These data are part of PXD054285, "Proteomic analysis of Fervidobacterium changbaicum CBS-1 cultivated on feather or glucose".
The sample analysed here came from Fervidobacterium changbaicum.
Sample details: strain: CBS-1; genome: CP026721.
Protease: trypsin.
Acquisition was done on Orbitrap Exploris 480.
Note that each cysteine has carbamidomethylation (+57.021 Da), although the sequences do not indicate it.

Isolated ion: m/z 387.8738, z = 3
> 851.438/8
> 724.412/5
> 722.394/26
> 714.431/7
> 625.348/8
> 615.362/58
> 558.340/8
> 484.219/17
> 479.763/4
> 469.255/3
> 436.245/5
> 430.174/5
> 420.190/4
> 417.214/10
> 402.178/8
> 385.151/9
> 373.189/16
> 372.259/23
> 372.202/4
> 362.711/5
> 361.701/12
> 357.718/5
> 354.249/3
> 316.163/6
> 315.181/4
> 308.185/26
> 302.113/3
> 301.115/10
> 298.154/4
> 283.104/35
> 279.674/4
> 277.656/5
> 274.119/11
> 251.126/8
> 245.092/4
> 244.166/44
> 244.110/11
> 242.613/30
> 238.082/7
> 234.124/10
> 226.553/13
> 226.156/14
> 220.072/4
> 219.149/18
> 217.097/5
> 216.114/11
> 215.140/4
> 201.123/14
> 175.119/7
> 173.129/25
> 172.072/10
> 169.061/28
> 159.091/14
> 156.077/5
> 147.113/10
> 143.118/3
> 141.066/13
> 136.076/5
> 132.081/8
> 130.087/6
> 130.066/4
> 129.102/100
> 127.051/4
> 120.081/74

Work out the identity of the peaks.
147.113 → y1 +K
244.166 → y2 +P
372.259 → y3 +K
558.340 → y4 +W
279.674 → y4²⁺
615.362 → y5 +G
308.185 → y5²⁺
714.431 → y6 +V
357.718 → y6²⁺
301.115 → b3 +EGN
129.102 → y1-H2O
130.087 → y1-NH3
226.156 → y2-H2O
354.249 → y3-H2O
479.763 → y8-NH3²⁺
169.061 → b2-H2O
283.104 → b3-H2O
430.174 → b4-H2O
172.072 → int(GN)
216.114 → int(GW-CO)
244.110 → int(GW)
315.181 → int(WK)
372.202 → int(GWK)
469.255 → int(GWKP)
120.081 → imm(F)
159.091 → imm(W)

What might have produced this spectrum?
EGNFVGWKPK
Estimated confidence: 99%

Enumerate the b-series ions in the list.
b3.